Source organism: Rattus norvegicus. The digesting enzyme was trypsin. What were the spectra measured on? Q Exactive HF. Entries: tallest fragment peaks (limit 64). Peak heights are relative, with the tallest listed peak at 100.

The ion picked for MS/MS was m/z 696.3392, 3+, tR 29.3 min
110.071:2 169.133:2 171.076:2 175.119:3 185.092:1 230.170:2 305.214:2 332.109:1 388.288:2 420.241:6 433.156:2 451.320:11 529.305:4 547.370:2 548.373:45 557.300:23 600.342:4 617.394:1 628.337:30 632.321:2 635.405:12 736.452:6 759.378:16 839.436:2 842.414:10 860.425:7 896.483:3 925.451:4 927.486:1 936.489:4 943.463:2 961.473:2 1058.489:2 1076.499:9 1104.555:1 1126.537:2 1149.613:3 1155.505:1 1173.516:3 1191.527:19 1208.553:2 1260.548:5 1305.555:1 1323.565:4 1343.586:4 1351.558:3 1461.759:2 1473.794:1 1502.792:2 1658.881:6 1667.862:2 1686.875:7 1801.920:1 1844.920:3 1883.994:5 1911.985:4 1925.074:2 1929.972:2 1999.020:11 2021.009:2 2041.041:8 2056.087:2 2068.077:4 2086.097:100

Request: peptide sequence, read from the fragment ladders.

Neutral mass 2085.996 Da (precursor m/z 696.3392, 3+).

y fragments, read from the C-terminus, starting with one water and one proton (19.018):
y1 451.320: +432.302 = K(+304.21)
y2 548.373: +97.053 = P
y3 635.405: +87.032 = S
y4 736.452: +101.047 = T
y5 896.483: +160.031 = C(+57.02)
y7 1126.537: +230.054 = a mass that would fit D + D
From the final y ion to the whole peptide (MH+): 960.47 = an unresolved gap

The b ladder begins at 1.007 (a proton) and is read from the N-terminus:
b1 420.241: +419.234 = D with the terminal +304.21
b2 557.300: +137.059 = H
b3 628.337: +71.037 = A
b4 759.378: +131.041 = M
b5 860.425: +101.047 = T
b6 961.473: +101.048 = T
b7 1076.499: +115.026 = D
b8 1191.527: +115.028 = D
b9 1351.558: +160.031 = C(+57.02)

The peptide that matches is (tmtpro)-DHAMTTDDC(cam)TSPK(tmtpro), with a calculated mass of 2085.996 Da.

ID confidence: 0.99
Matched peaks:
110.071: Imm-H
185.092: int SP
305.214: intact tag
332.109: int TDD
420.241: b1
433.156: int TTDD
451.320: y1
529.305: a2
548.373: y2
557.300: b2
600.342: a3
617.394: y3-H2O
628.337: b3
635.405: y3
736.452: y4
759.378: b4
842.414: b5-H2O
860.425: b5
896.483: y5
943.463: b6-H2O
961.473: b6
1058.489: b7-H2O
1076.499: b7
1126.537: y7
1173.516: b8-H2O
1191.527: b8
1323.565: a9
1351.558: b9